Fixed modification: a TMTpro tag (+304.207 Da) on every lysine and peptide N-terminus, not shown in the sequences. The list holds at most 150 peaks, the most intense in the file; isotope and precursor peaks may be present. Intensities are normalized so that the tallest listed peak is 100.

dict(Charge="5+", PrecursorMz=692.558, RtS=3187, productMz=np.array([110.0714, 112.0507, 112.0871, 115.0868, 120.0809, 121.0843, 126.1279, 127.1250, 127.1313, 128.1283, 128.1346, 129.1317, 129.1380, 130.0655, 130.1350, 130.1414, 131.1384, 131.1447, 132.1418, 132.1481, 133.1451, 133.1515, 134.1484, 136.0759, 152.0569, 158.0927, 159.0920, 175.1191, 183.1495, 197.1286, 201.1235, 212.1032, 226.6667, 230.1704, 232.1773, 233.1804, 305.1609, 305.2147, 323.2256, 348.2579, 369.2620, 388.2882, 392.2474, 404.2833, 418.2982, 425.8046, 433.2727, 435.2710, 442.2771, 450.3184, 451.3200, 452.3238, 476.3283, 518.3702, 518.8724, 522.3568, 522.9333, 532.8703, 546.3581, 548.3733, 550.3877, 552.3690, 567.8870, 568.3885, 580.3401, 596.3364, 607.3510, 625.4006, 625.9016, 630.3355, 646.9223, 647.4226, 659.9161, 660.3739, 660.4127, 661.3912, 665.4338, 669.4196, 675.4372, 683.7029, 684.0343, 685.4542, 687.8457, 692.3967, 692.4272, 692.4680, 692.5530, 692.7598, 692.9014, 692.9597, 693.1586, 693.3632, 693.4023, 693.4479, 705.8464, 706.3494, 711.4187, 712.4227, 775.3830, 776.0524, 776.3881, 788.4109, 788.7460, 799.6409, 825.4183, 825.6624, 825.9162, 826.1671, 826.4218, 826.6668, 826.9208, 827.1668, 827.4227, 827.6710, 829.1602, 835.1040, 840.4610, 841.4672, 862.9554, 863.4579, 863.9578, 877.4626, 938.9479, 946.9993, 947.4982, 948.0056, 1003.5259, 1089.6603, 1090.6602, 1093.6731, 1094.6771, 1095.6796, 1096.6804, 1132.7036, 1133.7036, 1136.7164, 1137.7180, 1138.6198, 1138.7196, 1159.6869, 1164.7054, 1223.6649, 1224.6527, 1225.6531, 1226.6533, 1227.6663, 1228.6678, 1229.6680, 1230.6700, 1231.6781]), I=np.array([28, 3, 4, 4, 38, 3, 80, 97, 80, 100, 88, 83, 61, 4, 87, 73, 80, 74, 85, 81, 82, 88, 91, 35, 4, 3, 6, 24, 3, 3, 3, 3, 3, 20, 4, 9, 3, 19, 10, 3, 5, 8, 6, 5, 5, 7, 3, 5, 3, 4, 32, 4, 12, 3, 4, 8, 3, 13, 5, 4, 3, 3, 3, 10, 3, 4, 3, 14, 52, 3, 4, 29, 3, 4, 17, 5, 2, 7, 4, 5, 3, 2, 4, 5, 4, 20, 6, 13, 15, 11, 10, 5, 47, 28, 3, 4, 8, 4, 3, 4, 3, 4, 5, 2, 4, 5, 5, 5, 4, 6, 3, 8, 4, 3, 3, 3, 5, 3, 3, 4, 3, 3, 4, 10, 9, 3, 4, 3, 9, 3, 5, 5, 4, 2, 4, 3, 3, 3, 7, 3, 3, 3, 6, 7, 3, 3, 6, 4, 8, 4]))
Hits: {"SFGTEDRPTDRPAPPREEIYEYIIFR": "90%"}
Modifications: only the fixed ones
Formula: C150[13C]7H237N39[15N]2O47
Monoisotopic mass: 3457.7591 Da
Matched intensity: 67%
Bonds covered: 11 of 25
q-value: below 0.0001
Protein match: Protein LSM14 homolog B (LSM14B, Q9BX40)
Stretches of unproven order: F2-G3, T4-D10, P12-A13, P14-R16, E17-I19, Y22-I23, I24-F25
Peak assignments: y1+ (175.1191); y3+ (435.2710); y5+ (711.4187); y6+ (840.4610); y7+ (1003.5259); y10++ (687.8457); y13++ (862.9554); y15++ (946.9993); y16+++ (683.7029); b1+ (392.2474); b3+ (596.3364); b10++ (705.8464); b11+++ (522.9333); y1-NH3+ (158.0927); y2-NH3+ (305.1609); b11-NH3++ (775.3830); R-NH3 immonium (112.0871); F immonium (120.0809); Y immonium (136.0759); whole tag (305.2147); tag reporter (126.1279); tag reporter (127.1250); tag reporter (127.1313); tag reporter (128.1283); tag reporter (128.1346); tag reporter (129.1317); tag reporter (129.1380); tag reporter (130.1350); tag reporter (130.1414); tag reporter (131.1384); tag reporter (131.1447); tag reporter (132.1418); tag reporter (132.1481); tag reporter (133.1451); tag reporter (133.1515); tag reporter (134.1484); F immonium iso1 (121.0843); y16+++ iso1 (684.0343); b10++ iso1 (706.3494); y5+ iso1 (712.4227); y6+ iso1 (841.4672); y13++ iso1 (863.4579); y13++ iso2 (863.9578); y15++ iso1 (947.4982); y15++ iso2 (948.0056)

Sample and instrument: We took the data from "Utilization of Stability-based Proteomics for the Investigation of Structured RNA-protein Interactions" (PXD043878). Organism(s): Homo sapiens. Sample details: strain: LNCaP; material: nuclear lysate. Protease for the digest: trypsin. Mass spectrometer Orbitrap Exploris 480, fragmentation HCD.